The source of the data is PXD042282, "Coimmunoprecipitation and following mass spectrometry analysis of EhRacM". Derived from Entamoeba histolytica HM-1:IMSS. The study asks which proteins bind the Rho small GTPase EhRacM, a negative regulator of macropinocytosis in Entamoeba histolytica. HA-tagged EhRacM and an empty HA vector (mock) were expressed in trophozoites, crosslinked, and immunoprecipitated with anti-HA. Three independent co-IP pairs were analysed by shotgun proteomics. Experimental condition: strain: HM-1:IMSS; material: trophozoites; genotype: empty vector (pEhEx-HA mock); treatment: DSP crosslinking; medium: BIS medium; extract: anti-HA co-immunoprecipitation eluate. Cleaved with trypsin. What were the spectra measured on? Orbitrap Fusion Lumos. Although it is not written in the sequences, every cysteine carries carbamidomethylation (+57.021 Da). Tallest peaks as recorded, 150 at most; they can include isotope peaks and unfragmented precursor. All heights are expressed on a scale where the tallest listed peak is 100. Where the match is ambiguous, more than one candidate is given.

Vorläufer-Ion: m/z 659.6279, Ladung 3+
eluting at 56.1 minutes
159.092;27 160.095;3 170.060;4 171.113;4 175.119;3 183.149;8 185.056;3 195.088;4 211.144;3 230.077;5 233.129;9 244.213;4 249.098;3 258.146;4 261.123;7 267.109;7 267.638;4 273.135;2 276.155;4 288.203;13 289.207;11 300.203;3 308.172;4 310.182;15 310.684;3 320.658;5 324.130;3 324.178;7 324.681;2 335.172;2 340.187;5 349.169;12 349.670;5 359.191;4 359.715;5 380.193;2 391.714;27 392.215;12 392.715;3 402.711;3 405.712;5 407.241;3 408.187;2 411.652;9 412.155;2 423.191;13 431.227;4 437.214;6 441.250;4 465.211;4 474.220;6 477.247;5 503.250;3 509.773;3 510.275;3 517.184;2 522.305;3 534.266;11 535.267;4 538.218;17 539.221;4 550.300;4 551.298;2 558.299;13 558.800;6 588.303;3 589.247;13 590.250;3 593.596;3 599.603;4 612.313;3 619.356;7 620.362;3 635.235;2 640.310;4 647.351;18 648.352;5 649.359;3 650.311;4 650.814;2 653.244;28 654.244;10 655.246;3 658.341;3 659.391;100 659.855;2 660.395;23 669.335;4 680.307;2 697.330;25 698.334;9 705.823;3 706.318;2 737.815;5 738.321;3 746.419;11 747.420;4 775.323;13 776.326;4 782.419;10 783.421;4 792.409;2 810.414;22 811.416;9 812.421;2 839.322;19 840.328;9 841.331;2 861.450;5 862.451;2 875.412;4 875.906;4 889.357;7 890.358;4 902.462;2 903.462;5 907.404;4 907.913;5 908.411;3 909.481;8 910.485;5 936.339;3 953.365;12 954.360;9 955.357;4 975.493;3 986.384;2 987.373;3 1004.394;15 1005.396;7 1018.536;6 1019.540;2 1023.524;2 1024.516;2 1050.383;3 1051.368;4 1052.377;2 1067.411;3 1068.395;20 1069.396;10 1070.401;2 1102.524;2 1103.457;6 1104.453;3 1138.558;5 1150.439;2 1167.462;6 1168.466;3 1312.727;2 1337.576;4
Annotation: 159.092 (immonium W), 160.095 (immonium W 13C), 175.119 (y1), 185.056 (b2-NH3), 310.182 (y5(2+)), 310.684 (y5(2+) 13C), 391.714 (y6(2+)), 392.215 (y6(2+) 13C), 392.715 (y6(2+) 13C2), 619.356 (y5), 620.362 (y5 13C), 782.419 (y6), 783.421 (y6 13C)
Proposed peptide: NSWGTSWGM[Oxidation]DGYILMSR
Conf.: 0.60
Measured neutral mass: 1975.862 Da
Another precursor seems to contribute: YPIEHGIVNNWDDM[Oxidation]EK, 3+, precursor 659.30. Ions: 261.123 (b2), 276.155 (y2), 423.191 (y3), 503.250 (b4), 538.218 (y4), 640.310 (b5), 653.244 (y5), 697.330 (b6), 810.414 (b7), 839.322 (y6), 909.481 (b8), 953.365 (y7), 1023.524 (b9), 1067.411 (y8)